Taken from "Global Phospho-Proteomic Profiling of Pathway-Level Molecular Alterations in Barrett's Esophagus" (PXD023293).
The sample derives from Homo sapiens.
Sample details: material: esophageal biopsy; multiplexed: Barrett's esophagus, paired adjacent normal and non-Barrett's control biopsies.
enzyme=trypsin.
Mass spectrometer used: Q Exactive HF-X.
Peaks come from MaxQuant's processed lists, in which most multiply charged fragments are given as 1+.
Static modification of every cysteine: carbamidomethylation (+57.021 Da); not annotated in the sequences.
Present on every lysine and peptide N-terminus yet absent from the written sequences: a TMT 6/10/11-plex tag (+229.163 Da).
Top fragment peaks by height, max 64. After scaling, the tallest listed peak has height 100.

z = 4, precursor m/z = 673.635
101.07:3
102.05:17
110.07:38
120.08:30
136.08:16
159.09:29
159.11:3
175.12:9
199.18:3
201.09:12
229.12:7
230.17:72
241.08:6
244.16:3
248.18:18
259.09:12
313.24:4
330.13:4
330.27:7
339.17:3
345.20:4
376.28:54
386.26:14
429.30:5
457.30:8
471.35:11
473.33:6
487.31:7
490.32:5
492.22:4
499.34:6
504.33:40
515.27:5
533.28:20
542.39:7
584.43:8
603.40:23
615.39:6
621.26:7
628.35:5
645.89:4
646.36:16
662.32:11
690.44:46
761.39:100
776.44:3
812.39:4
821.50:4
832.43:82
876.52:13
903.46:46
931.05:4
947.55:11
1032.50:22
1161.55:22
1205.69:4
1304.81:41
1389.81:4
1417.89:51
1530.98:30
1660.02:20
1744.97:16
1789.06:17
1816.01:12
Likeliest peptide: DSTLDAAEEIIKAWSVQK
ID confidence: confident
Mods: only the fixed ones
Calculated monoisotopic mass: 2690.5099 Da
Matched intensity: 81%
Bonds covered: 16 of 17
Protein: Kynurenine--oxoglutarate transaminase 3 (KYAT3, Q6YP21)
Taxon: Homo sapiens
Observed mass: 2690.511 Da
Stretches of unproven order: S2-T3
Peak annotations:
101.07:3 imm Q
102.05:17 imm E
110.07:38 ?
120.08:30 ?
136.08:16 ?
159.09:29 imm W
159.11:3 ?
175.12:9 ?
199.18:3 ?
201.09:12 internal-AE
229.12:7 internal-LD
230.17:72 intact tag
241.08:6 internal-EE-H2O
244.16:3 y2-NH3²⁺
248.18:18 ?
259.09:12 internal-EE
313.24:4 ?
330.13:4 internal-AEE
330.27:7 ?
339.17:3 ?
345.20:4 b1
376.28:54 y1
386.26:14 ?
429.30:5 internal-KA
457.30:8 ?
471.35:11 internal-IK
473.33:6 ?
487.31:7 y2-NH3
490.32:5 ?
492.22:4 ?
499.34:6 ?
504.33:40 y2
515.27:5 b3-H2O
533.28:20 b3
542.39:7 internal-IKA
584.43:8 internal-IIK
603.40:23 y3
615.39:6 internal-KAW
621.26:7 ?
628.35:5 b4-H2O
645.89:4 ?
646.36:16 b4
662.32:11 ?
690.44:46 y4
761.39:100 b5
776.44:3 ?
812.39:4 ?
821.50:4 y10-H2O²⁺
832.43:82 b6
876.52:13 y5
903.46:46 b7
931.05:4 ?
947.55:11 y6
1032.50:22 b8
1161.55:22 b9
1205.69:4 ?
1304.81:41 y7
1389.81:4 ?
1417.89:51 y8
1530.98:30 y9
1660.02:20 y10
1744.97:16 b12
1789.06:17 y11
1816.01:12 b13